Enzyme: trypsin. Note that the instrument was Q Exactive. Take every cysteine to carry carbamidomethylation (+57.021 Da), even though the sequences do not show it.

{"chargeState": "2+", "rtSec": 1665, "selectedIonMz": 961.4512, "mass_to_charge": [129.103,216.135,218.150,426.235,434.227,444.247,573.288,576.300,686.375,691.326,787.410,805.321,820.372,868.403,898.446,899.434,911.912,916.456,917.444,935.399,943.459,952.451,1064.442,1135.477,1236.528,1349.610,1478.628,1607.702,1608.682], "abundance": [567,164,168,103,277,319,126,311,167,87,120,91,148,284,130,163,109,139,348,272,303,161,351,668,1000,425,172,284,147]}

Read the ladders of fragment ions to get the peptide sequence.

From precursor m/z 961.4512 and charge 2+, the neutral mass comes to 1920.888 Da.

Series: y; read from: C-terminus; start: water plus a proton (19.018):
y2 218.150: +199.132 = a gap, perhaps A + K
y4 434.227: +216.077 = a gap, perhaps D + T, or E + S
y6 576.300: +142.073 = perhaps A + A
y7 691.326: +115.026 = D
y8 820.372: +129.046 = E
y9 935.399: +115.027 = D
y10 1064.442: +129.043 = E
y11 1135.477: +71.035 = A
y12 1236.528: +101.051 = T
y13 1349.610: +113.082 = L/I
y15 1607.702: +258.092 = perhaps E + E
Remainder from the last y ion to MH+: 314.19 = a gap, perhaps K + W

From a start of one proton (1.007), the b ions read from the N-terminal end:
b ion 444.247: +443.240 = a gap that this step does not resolve
b ion 573.288: +129.041 = E
b ion 686.375: +113.087 = L/I

Given the precursor mass, the b ion at 444.247 and the y ion at 1607.702 break bonds that are 129.05 apart: E

Together the steps give {314.19}EELTAEDED{142.073}{216.077}{199.132}, with each open stretch written as its mass. L stands for leucine or isoleucine, which have the same mass.

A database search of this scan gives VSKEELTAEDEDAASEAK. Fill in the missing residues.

314.19 = VSK (calculated 314.195)
142.073 = AA (calculated 142.074)
216.077 = SE (calculated 216.075)
199.132 = AK (calculated 199.132)
Peptide mass: 1920.880 Da (calculated).

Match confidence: 0.99
Peak labels:
  218.150 y2
  434.227 y4
  576.300 y6
  691.326 y7
  820.372 y8
  935.399 y9
  1064.442 y10
  1135.477 y11
  1236.528 y12
  1349.610 y13
  1607.702 y15
  868.403 y16++
  911.912 y17++
  444.247 b4
  573.288 b5
  686.375 b6
  129.103 y1-H2O
  426.235 b4-H2O
  952.451 precursor-H2O++
  216.135 SK internal